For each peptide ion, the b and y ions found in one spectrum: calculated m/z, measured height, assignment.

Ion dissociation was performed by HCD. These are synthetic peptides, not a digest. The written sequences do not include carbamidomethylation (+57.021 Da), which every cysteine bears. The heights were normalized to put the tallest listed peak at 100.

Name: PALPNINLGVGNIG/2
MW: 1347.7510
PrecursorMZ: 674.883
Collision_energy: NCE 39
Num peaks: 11
169.097 100 b2
189.123 27 y2
282.181 41 b3
379.234 6 b4
493.277 29 b5
606.361 27 b6
720.404 31 b7
833.488 7 b8
890.509 16 b9
1046.599 3 b11
1160.642 3 b12

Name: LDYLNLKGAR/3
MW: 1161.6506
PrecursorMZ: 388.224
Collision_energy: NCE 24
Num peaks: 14
175.119 3 y1
229.118 10 b2
303.178 12 y3
329.703 13 y6^2
386.245 27 y7^2
392.182 4 b3
431.272 14 y4
459.258 2 b8^2
467.777 69 y8^2
525.291 100 y9^2
544.357 11 y5
619.309 1 b5
658.399 28 y6
771.484 10 y7

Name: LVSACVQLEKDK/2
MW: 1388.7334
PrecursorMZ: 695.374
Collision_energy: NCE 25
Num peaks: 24
147.113 5 y1
213.160 28 b2
262.140 8 y2
300.192 8 b3
371.229 2 b4
390.235 8 y3
510.263 5 y8^2
519.277 7 y4
531.260 4 b5
545.782 10 y9^2
589.298 100 y10^2
630.328 3 b6
632.361 8 y5
638.832 21 y11^2
758.387 3 b7
760.420 12 y6
859.488 11 y7
871.471 2 b8
1000.513 3 b9
1019.519 21 y8
1090.556 12 y9
1177.588 69 y10
1243.635 4 b11
1276.657 2 y11

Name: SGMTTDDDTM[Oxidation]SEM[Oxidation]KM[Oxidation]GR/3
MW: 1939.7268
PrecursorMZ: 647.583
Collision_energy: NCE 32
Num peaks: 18
145.061 43 b2
232.140 27 y2
276.101 38 b3
327.657 4 y5^2
377.149 18 b4
379.176 26 y3
435.694 19 y7^2
507.271 20 y4
509.212 6 y8^2
559.736 20 y9^2
617.249 19 y10^2
654.306 19 y5
674.763 28 y11^2
732.276 51 y12^2
782.800 70 y13^2
833.324 100 y14^2
870.381 48 y7
898.844 12 y15^2

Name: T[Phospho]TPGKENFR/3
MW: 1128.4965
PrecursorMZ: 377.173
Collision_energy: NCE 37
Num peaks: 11
175.119 57 y1
283.069 4 b2
322.187 54 y2
347.188 8 y5^2
375.698 18 y6^2
424.225 18 y7^2
436.230 55 y3
565.273 85 y4
693.368 36 y5
750.389 100 y6
847.442 6 y7